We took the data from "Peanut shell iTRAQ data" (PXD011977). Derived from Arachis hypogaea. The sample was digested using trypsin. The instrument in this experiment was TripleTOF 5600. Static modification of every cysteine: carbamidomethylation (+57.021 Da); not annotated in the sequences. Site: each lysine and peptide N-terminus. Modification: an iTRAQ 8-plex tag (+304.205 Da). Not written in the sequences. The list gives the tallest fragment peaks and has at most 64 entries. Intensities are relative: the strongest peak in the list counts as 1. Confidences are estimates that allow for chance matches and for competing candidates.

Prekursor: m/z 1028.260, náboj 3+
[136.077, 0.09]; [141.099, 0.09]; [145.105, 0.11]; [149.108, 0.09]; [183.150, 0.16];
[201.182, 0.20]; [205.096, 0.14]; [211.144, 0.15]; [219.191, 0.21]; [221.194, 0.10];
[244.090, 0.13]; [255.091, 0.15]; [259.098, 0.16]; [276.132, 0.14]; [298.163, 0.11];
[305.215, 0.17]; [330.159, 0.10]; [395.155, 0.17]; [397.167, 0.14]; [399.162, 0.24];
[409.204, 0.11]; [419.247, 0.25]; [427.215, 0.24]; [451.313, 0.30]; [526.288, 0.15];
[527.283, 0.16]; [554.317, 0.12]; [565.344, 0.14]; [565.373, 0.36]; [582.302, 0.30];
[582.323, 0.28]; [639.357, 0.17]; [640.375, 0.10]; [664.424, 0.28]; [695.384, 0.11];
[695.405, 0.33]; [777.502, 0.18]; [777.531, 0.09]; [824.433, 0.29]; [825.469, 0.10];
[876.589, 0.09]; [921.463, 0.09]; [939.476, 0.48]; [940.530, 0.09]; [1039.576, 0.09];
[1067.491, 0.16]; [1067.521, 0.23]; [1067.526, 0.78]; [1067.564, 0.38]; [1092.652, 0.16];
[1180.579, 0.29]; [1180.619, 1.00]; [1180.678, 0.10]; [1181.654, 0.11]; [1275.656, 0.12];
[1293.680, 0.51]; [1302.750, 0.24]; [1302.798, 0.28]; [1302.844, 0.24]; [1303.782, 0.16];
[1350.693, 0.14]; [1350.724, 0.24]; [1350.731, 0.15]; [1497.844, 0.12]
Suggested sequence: NYLEDQLLGFALVPLSEVLVNK
P(correct): 99%
Modified residues: only the fixed ones; Elemental formula: C129[13C]14H232N32[15N]2O40; Share of listed intensity explained: 47%; Bonds covered: 14 of 21; Precursor neutral mass: 3081.758 Da; Residues whose order the peaks leave open: N1-Y2, F10-V13, P14-L15, S16-E17, V20-N21
What each peak is: 451.313: y1; 664.424: y3; 777.502: y4; 876.589: y5; 1092.652: y7; 1302.798: y9; 582.323: b2; 695.405: b3; 824.433: b4; 939.476: b5; 1067.526: b6; 1180.619: b7; 1293.680: b8; 1350.724: b9; 921.463: b5-H2O; 554.317: a2; 183.150: PL-CO internal; 205.096: GF internal; 211.144: PL internal; 276.132: GFA internal; 526.288: PLSEV internal; 136.077: immonium Y